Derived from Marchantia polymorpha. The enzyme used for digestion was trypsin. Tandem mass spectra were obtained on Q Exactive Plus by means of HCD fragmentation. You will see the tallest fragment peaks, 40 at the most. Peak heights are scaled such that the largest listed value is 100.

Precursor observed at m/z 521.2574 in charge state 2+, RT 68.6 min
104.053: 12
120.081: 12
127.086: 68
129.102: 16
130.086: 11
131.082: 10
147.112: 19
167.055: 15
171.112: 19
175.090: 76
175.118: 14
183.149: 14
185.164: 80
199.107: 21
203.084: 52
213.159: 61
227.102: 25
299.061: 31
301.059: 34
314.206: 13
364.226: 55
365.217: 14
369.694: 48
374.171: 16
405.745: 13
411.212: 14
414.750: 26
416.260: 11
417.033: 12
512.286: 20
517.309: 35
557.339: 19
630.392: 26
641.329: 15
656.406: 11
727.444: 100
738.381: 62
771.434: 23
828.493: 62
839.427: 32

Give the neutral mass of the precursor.
By the relation M = (m/z − 1.00728) × 2, M is 1040.500 Da.

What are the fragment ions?
175.090: a2; 738.381: y6; 203.084: b2; 369.694: y6^2; 839.427: y7; 512.286: y4; 147.112: y1; 374.171: internal PEF; 129.102: y1-H2O; 641.329: y5; 411.212: y7-H2O^2; 365.217: y3; 104.053: imm. M; 120.081: imm. F; 130.086: y1-NH3

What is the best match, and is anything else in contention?
AMTPEFFAK (0.99)
Probably mixed in: LVTPLTLQR, charge 2, m/z 520.83; its peaks: 175.118: y1; 213.159: b2; 314.206: b3; 416.260: y3; 517.309: y4; 630.392: y5; 727.444: y6; 828.493: y7